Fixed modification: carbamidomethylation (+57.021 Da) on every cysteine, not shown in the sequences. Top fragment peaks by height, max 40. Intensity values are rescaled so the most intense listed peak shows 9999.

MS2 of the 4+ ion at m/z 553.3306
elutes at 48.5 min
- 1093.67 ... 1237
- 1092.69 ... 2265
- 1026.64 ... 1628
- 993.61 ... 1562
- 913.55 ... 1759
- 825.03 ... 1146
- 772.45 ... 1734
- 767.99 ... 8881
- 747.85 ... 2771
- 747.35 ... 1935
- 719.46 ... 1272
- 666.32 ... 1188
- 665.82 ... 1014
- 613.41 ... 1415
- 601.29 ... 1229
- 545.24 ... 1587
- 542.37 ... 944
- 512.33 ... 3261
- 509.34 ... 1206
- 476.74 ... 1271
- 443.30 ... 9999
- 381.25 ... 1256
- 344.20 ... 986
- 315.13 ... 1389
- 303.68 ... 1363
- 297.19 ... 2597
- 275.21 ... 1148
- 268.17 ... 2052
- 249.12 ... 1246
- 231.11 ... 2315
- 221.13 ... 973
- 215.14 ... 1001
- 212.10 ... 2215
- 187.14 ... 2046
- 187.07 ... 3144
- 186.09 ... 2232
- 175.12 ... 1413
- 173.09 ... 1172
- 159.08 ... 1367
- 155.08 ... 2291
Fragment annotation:
- 275.21: y2 +KK
- 443.30: y4 +PA
- 542.37: y5 +V
- 613.41: y6 +A
- 913.55: y9 +TAQ
- 1026.64: y10 +I
- 719.46: y14^2
- 767.99: y15^2 +P
- 512.33: y15^3
- 186.09: b3 +GAG
- 315.13: b4 +E
- 545.24: b6-H2O
- 155.08: int PG
- 159.08: int GE-CO
- 173.09: int TA
- 187.07: int GE
- 187.14: int TL-CO
- 215.14: int TL
- 221.13: int FT-CO
- 231.11: int FT-H2O
- 249.12: int FT
- 268.17: int LPG
- 297.19: int PAK
- 381.25: int LPGL
- 509.34: int PGLLK
Leading candidate: GAGEFTLPGLLKITAQAVPAKK
Estimated probability: 90%
Chemical formula: C102H172N26O28; Calculated monoisotopic mass: 2209.2834 Da; Error: +4.5 ppm; Cleavages seen: 10 of 21; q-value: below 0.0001; Measured neutral mass: 2209.293 Da; Order not fixed by the main ion series: G1-G3, F5-L7, G9-K12, T14-Q16, P19-A20

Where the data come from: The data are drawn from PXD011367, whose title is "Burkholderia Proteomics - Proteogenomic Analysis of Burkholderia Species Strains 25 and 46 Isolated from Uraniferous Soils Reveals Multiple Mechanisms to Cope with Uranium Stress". The sample material stems from Burkholderia sp. H5.7(2011). Experimental condition: strain: SRS-46; genome: SAMN08567954; material: cells; treatment: untreated (no uranium); dose: 0 µM uranium; time: 1 day; medium: 4 M medium with 0.04% yeast extract. The peptides come from proteins digested with trypsin. What were the spectra measured on? Q Exactive.